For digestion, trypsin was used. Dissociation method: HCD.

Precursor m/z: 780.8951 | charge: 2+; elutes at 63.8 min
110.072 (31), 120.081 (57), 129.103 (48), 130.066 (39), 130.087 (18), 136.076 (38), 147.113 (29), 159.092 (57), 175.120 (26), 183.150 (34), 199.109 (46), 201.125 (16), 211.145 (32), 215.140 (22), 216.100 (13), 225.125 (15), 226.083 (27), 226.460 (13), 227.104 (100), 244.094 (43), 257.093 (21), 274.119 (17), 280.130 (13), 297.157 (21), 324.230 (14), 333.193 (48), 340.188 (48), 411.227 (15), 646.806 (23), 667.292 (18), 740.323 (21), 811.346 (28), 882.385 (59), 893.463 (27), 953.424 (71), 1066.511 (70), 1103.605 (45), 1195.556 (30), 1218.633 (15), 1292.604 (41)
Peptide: ENVDPLLIEDFEK 99%
Modifications: none; Formula: C70H109N15O25; Error: +2.4 ppm; Intensity explained: 26%; Bond coverage: 6 of 12; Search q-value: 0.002; Measured neutral mass: 1559.776 Da; Termini: one end was not made by the enzyme
Peak annotations:
110.072 31 ?
120.081 57 Imm-F
129.103 48 y1-H2O
130.066 39 ?
130.087 18 y1-NH3
136.076 38 ?
147.113 29 y1
159.092 57 ?
175.120 26 ?
183.150 34 ?
199.109 46 ?
201.125 16 ?
211.145 32 ?
215.140 22 ?
216.100 13 a2
225.125 15 ?
226.083 27 b2-H2O
226.460 13 ?
227.104 100 ?
244.094 43 b2
257.093 21 ?
274.119 17 ?
280.130 13 ?
297.157 21 ?
324.230 14 PLL internal
333.193 48 ?
340.188 48 ?
411.227 15 ?
646.806 23 ?
667.292 18 y5
740.323 21 ?
811.346 28 ?
882.385 59 ?
893.463 27 y7
953.424 71 ?
1066.511 70 ?
1103.605 45 y9
1195.556 30 ?
1218.633 15 y10
1292.604 41 ?